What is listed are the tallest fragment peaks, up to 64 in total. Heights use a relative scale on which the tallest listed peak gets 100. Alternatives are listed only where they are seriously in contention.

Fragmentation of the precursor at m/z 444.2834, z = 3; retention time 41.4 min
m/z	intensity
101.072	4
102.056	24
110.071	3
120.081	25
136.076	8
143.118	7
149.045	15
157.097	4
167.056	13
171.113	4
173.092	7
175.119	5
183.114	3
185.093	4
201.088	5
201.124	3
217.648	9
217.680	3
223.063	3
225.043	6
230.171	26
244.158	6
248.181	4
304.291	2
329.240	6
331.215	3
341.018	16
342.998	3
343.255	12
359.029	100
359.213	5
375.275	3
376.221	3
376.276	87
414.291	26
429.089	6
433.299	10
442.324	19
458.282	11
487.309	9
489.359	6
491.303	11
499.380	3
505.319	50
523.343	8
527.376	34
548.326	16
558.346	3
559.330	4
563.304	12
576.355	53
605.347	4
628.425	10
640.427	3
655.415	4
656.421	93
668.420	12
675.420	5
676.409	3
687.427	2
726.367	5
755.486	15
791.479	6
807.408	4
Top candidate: [TMT6plex]-LALEVAEK[TMT6plex], probability 0.99
Formula: C55[13C]8H109N11[15N]2O17
Calculated mass: 1329.8273 Da
Mass error: +0.8 ppm
Explained intensity: 55%
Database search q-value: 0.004
Source protein: Trafficking protein particle complex subunit 4 (Trappc4, Q69BT7)
Order taken from the database: none
Annotation:
101.072	4	?
102.056	24	immonium E
110.071	3	?
120.081	25	?
136.076	8	?
143.118	7	int. VA-CO
149.045	15	?
157.097	4	?
167.056	13	?
171.113	4	int. VA
173.092	7	int. AE-CO
175.119	5	?
183.114	3	?
185.093	4	?
201.088	5	int. AE
201.124	3	?
217.648	9	?
217.680	3	?
223.063	3	?
225.043	6	?
230.171	26	cleaved tag
244.158	6	y2-H2O 2+
248.181	4	?
304.291	2	?
329.240	6	?
331.215	3	?
341.018	16	?
342.998	3	?
343.255	12	b1
359.029	100	?
359.213	5	?
375.275	3	?
376.221	3	?
376.276	87	y1
414.291	26	b2
429.089	6	?
433.299	10	?
442.324	19	?
458.282	11	?
487.309	9	y2-H2O
489.359	6	?
491.303	11	?
499.380	3	a3
505.319	50	y2
523.343	8	?
527.376	34	b3
548.326	16	?
558.346	3	y3-H2O
559.330	4	y3-NH3
563.304	12	?
576.355	53	y3
605.347	4	?
628.425	10	a4
640.427	3	?
655.415	4	?
656.421	93	b4
668.420	12	?
675.420	5	y4
676.409	3	?
687.427	2	?
726.367	5	?
755.486	15	b5
791.479	6	?
807.408	4	?

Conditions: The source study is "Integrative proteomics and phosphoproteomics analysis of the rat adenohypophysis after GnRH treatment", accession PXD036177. Species sampled: Rattus norvegicus. Experimental condition: material: adenohypophysis; multiplexed conditions: negative control and GnRH (gonadorelin) treated. Proteolytic enzyme: trypsin. Note that the data were acquired on Q Exactive HF with HCD fragmentation.